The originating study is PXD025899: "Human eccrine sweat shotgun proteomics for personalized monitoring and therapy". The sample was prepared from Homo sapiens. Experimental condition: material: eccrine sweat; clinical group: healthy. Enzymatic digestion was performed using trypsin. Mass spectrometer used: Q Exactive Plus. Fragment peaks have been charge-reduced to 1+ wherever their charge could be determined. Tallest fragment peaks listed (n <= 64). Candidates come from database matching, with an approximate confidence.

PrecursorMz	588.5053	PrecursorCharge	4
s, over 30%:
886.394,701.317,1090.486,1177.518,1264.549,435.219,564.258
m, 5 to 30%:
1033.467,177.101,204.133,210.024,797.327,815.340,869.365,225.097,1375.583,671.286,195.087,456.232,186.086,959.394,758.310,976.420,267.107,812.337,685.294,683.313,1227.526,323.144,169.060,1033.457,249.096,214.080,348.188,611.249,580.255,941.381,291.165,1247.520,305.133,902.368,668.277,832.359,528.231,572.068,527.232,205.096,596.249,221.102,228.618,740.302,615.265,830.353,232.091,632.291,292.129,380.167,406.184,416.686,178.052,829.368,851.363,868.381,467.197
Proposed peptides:
1) SGFGQHGSGSGQSSGFGQHESGSGK, 99%
Modified residues: none
Chemical formula: C95H139N33O38
Monoisotopic mass: 2349.9959 Da
Error: -1.6 ppm
Backbone bonds with an ion: 19 of 24
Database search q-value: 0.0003
From protein: Filaggrin-2 (FLG2, Q5D862)
Location: 959-983
Observed mass: 2349.992 Da
Peptide ends: one end was not made by the enzyme
Fragment matches:
177.101: internal GF-CO
186.086: internal GQ
195.087: internal HG
204.133: y2
205.096: internal GF
214.080: internal SGS-H2O
232.091: internal SGS
249.096: internal HE-H2O
267.107: internal HE
291.165: y3
292.129: b3
323.144: internal GQH
348.188: y4
380.167: internal GQHG
406.184: y8-H2O++
435.219: y5
564.258: y6
580.255: y12-H2O++
596.249: b6-H2O
671.286: b7
683.313: y7-H2O
701.317: y7
740.302: b8-H2O
758.310: b8
797.327: b9-H2O
812.337: y8-NH3
815.340: b9
829.368: y8
868.381: y9-H2O
869.365: y19++
886.394: y9
902.368: b10
941.381: b11-H2O
959.394: b11
1033.467: y10
1090.486: y11
1177.518: y12
1247.520: y13-NH3
1264.549: y13
1375.583: y14-NH3